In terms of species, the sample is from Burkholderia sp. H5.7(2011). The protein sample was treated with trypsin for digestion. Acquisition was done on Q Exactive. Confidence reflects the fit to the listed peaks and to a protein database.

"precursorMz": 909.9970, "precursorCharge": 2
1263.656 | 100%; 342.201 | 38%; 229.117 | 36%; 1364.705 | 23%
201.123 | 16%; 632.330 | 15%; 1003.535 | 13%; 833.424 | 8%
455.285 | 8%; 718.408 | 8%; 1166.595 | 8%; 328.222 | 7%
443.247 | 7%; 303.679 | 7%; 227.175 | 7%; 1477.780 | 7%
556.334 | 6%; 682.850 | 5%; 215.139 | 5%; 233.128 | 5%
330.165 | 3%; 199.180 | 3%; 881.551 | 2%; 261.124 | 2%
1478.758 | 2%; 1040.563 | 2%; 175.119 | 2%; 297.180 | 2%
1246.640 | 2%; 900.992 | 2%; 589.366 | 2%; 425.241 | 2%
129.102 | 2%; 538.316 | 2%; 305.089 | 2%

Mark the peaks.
{"y1+ +R": 175.119, "y5+": 589.366, "y6+ +E": 718.408, "y7+ +D": 833.424, "y9+ +GL": 1003.535, "y10+ +Y": 1166.595, "y11+ +P": 1263.656, "y11++": 632.330, "y12+ +T": 1364.705, "y12++": 682.850, "y13+ +L": 1477.780, "b2+ +DI": 229.117, "b3+ +L": 342.201, "b4+ +L": 455.285, "b5+ +T": 556.334, "y11-NH3+": 1246.640, "b5-H2O+": 538.316, "a2+": 201.123, "precursor-H2O++": 900.992, "IL-CO internal": 199.180, "LT internal": 215.139, "IL internal": 227.175, "PY-CO internal": 233.128, "PY internal": 261.124, "LLT internal": 328.222, "ESL internal": 330.165, "ESLL internal": 443.247}

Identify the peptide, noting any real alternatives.
DILLTPYGLDESLLTR (99%)

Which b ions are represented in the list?
b2, b3, b4 and b5.

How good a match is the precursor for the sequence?
Calculated m/z: 909.9960; error: +1.1 ppm.

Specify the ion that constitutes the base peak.
Peak at m/z 1263.656, assigned y11+: the last 11 residues (PYGLDESLLTR), charge 1+.